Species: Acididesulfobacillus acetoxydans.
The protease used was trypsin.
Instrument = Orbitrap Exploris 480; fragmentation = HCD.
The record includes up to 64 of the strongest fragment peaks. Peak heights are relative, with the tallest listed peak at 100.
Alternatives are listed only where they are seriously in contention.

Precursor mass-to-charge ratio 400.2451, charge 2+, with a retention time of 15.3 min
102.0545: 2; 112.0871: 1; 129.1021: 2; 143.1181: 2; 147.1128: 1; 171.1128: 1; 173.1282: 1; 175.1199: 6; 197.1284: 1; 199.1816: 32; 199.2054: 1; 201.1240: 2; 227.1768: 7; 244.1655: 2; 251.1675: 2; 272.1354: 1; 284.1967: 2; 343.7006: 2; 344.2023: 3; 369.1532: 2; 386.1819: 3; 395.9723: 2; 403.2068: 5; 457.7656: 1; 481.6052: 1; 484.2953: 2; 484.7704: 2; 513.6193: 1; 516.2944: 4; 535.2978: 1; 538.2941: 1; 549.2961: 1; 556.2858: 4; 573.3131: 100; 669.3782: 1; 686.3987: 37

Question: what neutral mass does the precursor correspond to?
Applying (m/z − 1.00728) × 2 yields 798.476 Da.

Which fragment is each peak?
y5+	573.3131
y6+	686.3987
a2+	199.1816
b2+	227.1768
y1+	175.1199
y3+	403.2068
y4+	516.2944
y5-NH3+	556.2858
y3-NH3+	386.1819
b3+	284.1967
y6++	343.7006
LG-CO internal	143.1181
LG internal	171.1128
immonium R-NH3	112.0871
y2-NH3+	272.1354

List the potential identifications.
ILGINNR
Posterior probability: 99%

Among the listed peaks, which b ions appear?
b2 and b3.